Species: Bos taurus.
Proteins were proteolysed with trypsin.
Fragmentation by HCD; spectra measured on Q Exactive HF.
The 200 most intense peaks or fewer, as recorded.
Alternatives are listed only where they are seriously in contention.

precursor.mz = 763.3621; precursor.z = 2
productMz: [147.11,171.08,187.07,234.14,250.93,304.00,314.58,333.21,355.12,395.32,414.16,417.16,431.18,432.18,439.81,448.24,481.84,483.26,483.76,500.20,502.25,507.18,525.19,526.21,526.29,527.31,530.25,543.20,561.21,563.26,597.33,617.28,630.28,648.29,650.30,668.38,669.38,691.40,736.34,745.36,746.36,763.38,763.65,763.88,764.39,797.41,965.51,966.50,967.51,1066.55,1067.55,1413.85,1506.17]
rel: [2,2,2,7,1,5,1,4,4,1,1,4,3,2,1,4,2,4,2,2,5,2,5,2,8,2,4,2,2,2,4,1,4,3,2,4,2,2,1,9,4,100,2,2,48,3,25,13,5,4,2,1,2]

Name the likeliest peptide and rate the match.
EGEGSTPAEAAPGAGPK, high

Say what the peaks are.
147.11 y1
187.07 b2
355.12 b4-H2O
483.26 y11^2
483.76 y11^2 isotope
526.29 y6
543.20 b6-H2O
561.21 b6
597.33 y7
668.38 y8
669.38 y8 isotope
797.41 y9
965.51 y11
966.50 y11 isotope
967.51 y11 2nd isotope
1066.55 y12
1067.55 y12 isotope

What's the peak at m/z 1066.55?
m/z 1066.55 corresponds to y12, i.e. the last 12 residues (TPAEAAPGAGPK), charge 1+.

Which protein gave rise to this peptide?
Neuromodulin (GAP43, P06836), residues 82 to 98.